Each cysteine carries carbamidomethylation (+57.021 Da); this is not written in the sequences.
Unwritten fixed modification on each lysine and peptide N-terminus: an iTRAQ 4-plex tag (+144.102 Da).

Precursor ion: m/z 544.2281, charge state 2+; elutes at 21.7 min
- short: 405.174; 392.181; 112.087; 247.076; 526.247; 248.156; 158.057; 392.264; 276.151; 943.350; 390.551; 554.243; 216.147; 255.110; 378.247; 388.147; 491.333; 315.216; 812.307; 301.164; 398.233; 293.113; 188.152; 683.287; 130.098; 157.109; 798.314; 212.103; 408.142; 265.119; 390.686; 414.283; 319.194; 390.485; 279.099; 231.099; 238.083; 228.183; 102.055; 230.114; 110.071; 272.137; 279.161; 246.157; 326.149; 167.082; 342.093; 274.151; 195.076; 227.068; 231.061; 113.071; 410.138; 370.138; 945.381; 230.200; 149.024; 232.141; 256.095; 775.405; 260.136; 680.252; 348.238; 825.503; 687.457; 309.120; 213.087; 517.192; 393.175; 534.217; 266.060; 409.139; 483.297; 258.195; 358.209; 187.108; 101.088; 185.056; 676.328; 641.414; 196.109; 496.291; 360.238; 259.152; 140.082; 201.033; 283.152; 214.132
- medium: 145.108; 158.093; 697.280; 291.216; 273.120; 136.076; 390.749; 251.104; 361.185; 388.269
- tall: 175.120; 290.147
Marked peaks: y1 175.12; y2 290.15; y3 405.17; y4 534.22; y5 697.28; y6 812.31; b1 276.15; b3 554.24; b4 683.29; b5 798.31; y1-H2O 157.11; y1-NH3 158.09; y2-H2O 272.14; y2-NH3 273.12; y3-NH3 388.15; y4-NH3 517.19; y5-NH3 680.25; a1 248.16; a3 526.25; int DD 231.06; int DY-CO 251.10; int YE-CO 265.12; int DY 279.10; int YE 293.11; int DYE 408.14; immonium E 102.06; immonium R-NH3 112.09; immonium Y 136.08; cleaved tag 145.11
Possible identities: {"MDYEDDR": "confident"}
Monoisotopic mass: 1086.4410 Da
Mass error: +0.6 ppm
Share of listed intensity explained: 62%
Bond coverage: 6 of 6
Source protein: Matrin-3 (MATR3, P43243)
Protein positions: 217-223
Protein's organism: Homo sapiens
Precursor neutral mass: 1086.442 Da
Residues the ladder does not order: none

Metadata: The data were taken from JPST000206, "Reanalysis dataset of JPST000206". The sample was taken from Homo sapiens. Conditions of this sample: strain: HCT116; material: cells; extract: IMAC phosphopeptide enrichment; itraq mix: metastatic clone (116, 117) and non-metastatic parent clone (114, 115). The proteins underwent trypsin digestion. Mass spectrometer used: LTQ Orbitrap Velos.